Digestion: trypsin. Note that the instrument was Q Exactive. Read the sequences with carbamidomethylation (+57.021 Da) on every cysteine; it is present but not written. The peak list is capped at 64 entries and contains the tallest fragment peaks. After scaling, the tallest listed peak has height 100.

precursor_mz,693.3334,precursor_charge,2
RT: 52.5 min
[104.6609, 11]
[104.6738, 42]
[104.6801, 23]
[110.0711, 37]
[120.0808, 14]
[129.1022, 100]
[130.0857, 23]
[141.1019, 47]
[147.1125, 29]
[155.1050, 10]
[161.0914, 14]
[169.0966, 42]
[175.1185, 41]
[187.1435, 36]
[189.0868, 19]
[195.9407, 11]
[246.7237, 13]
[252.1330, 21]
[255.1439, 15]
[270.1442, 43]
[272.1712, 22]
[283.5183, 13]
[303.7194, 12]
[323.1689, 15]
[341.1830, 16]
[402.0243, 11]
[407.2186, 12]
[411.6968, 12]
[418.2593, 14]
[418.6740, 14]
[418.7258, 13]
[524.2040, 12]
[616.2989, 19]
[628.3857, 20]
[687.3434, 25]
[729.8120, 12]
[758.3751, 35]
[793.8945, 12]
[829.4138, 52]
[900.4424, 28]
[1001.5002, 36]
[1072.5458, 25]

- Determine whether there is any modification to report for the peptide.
  None.

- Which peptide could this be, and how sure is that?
  SEPATAAAAEQSPR (99%)

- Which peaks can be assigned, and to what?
  y8 (829.4138); internal-PAT (270.1442); y1 (175.1185); y10 (1001.5002); y7 (758.3751); y9 (900.4424); y6 (687.3434); y11 (1072.5458); y2 (272.1712); internal-PAT-H2O (252.1330); a2 (189.0868); y5 (616.2989); internal-PATA (341.1830); y2-NH3 (255.1439)

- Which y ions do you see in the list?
  y1, y2, y5, y6, y7, y8, y9, y10 and y11.

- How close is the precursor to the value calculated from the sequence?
  Theoretical m/z 693.3364; mass error -4.3 ppm.

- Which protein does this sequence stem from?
  LPS-assembly protein LptD (lptD, Q7WG18), residues 697 to 710.